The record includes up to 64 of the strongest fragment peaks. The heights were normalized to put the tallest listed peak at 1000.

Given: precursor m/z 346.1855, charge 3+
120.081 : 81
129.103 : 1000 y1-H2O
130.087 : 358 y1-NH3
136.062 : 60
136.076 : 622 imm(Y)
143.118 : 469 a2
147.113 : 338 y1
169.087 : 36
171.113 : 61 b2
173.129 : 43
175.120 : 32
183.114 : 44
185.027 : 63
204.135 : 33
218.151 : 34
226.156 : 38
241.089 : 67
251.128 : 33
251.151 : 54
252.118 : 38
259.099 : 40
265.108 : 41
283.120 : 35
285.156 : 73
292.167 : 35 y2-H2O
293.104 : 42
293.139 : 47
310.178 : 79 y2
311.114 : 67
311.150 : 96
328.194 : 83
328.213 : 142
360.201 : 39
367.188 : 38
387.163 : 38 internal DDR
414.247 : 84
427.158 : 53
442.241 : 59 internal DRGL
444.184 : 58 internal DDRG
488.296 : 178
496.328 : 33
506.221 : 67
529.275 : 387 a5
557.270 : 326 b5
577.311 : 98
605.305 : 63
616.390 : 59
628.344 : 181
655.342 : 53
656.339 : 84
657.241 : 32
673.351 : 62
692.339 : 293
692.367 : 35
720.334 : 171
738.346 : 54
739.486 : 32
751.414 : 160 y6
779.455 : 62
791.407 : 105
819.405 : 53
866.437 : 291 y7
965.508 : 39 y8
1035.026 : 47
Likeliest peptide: AVDDRGLYK (confidence 99%)
Mods: none; Chemical formula: C45H73N13O15; Calculated monoisotopic mass: 1035.5349 Da; Precursor mass error: -0.2 ppm; Share of listed intensity explained: 57%; Bonds covered: 6 of 8; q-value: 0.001; Neutral mass: 1035.535 Da; Residues whose order the peaks leave open: D4-R5, G6-L7

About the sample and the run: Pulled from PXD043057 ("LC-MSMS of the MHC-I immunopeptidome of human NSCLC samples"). The sample was prepared from Homo sapiens. Conditions of this sample: material: lung tumor tissue; clinical group: non-small cell lung carcinoma; extract: MHC class I immunoprecipitation (W6/32), eluted peptides. Protease digestion: not performed. Instrument | orbitrap.